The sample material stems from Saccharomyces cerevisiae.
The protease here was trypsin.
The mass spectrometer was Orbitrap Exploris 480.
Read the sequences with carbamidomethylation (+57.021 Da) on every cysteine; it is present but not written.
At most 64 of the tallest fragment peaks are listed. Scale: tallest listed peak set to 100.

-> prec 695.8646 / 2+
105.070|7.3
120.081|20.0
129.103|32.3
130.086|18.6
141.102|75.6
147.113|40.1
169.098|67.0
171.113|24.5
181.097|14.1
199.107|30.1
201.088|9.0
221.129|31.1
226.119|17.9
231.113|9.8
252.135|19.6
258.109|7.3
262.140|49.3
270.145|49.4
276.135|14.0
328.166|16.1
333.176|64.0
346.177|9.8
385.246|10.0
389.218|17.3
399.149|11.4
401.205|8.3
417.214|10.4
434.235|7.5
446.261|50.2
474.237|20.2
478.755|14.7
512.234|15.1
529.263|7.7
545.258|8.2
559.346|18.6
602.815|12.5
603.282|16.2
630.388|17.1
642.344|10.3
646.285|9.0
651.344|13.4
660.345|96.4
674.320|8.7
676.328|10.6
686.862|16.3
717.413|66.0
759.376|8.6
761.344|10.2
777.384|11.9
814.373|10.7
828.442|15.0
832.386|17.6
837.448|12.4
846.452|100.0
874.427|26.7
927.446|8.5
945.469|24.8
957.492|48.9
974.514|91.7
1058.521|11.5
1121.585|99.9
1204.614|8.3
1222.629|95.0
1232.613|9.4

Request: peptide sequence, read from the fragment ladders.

The precursor is at m/z 695.8646, its charge is 2+, and its neutral mass is 1389.715 Da.

y series, read from the C-terminus, starting from water plus a proton (19.018):
y1 147.113: +128.095 = K
y2 262.140: +115.027 = D
y3 333.176: +71.036 = A
y4 446.261: +113.085 = L/I
y5 559.346: +113.085 = L/I
y6 630.388: +71.042 = A
y7 717.413: +87.025 = S
y8 846.452: +129.039 = E
y9 974.514: +128.062 = Q
y10 1121.585: +147.071 = F
y11 1222.629: +101.044 = T
The gap from the last y ion to the whole peptide (MH+) is 168.09, which corresponds to possibly A + P (order not shown)

The b series is read from the N-terminus and starts from a proton (1.007):
b2 169.098: +168.091 = possibly A + P (order not shown)
b3 270.145: +101.047 = T
b4 417.214: +147.069 = F
b6 674.320: +257.106 = possibly A + W, or E + Q (order not shown)
b7 761.344: +87.024 = S
b8 832.386: +71.042 = A
b9 945.469: +113.083 = L/I

Reading, N- to C-terminus: [168.091 Da]TFQESALLADK (unresolved stretches are given as masses). L = Leu or Ile.

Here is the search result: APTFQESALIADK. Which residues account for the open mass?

AP weighs 168.090, for the gap of 168.091.
Peptide mass: 1389.714 Da (calculated).

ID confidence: secure
Annotated peaks: 120.081 imm F | 129.103 y1-H2O | 130.086 y1-NH3 | 141.102 a2 | 147.113 y1 | 169.098 b2 | 171.113 PT-CO internal | 181.097 PT-H2O internal | 199.107 PT internal | 252.135 b3-H2O | 258.109 QE internal | 262.140 y2 | 270.145 b3 | 276.135 FQ internal | 328.166 PTF-H2O internal | 333.176 y3 | 346.177 PTF internal | 385.246 SALI internal | 389.218 a4 | 401.205 ESAL internal | 417.214 b4 | 446.261 y4 | 474.237 PTFQ internal | 478.755 y9-H2O++ | 559.346 y5 | 602.815 y11-H2O++ | 630.388 y6 | 651.344 y12-H2O++ | 660.345 y12++ | 674.320 b6 | 686.862 precursor-H2O++ | 717.413 y7 | 761.344 b7 | 814.373 b8-H2O | 828.442 y8-H2O | 832.386 b8 | 846.452 y8 | 927.446 b9-H2O | 945.469 b9 | 957.492 y9-NH3 | 974.514 y9 | 1121.585 y10 | 1204.614 y11-H2O | 1222.629 y11